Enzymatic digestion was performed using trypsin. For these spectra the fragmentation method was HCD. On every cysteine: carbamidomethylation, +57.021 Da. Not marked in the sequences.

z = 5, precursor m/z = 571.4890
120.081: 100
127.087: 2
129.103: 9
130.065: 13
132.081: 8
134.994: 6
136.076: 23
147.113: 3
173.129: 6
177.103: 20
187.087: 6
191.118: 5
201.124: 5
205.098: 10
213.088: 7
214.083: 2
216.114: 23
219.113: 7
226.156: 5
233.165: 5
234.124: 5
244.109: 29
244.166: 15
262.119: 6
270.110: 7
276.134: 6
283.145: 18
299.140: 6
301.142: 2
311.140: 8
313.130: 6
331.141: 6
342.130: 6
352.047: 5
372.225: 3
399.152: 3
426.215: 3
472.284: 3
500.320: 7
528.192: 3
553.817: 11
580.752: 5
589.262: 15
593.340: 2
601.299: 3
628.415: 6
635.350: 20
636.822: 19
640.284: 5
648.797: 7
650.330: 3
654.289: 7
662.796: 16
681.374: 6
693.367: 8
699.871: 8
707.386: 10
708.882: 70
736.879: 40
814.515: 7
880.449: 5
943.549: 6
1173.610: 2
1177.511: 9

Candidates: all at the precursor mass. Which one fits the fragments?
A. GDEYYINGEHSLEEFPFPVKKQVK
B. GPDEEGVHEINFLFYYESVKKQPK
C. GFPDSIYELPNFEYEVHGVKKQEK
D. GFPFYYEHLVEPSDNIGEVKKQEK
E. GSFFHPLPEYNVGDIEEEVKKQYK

B, sequence GPDEEGVHEINFLFYYESVKKQPK.

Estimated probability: 0.99
Labelled peaks: 147.113: y_1 | 244.166: y_2 | 372.225: y_3 | 500.320: y_4 | 628.415: y_5 | 814.515: y_7 | 472.284: y_8^2 | 553.817: y_9^2 | 635.350: y_10^2 | 708.882: y_11^2 | 270.110: b_3 | 399.152: b_4 | 528.192: b_5 | 1177.511: b_11 | 589.262: b_11^2 | 662.796: b_12^2 | 129.103: y_1-H2O | 226.156: y_2-H2O | 699.871: y_11-H2O^2 | 580.752: b_11-NH3^2 | 127.087: a_2 | 213.088: int PD | 234.124: int NF-CO | 262.119: int NF | 283.145: int FY-CO | 311.140: int FY | 342.130: int PDE | 120.081: immonium F | 136.076: immonium Y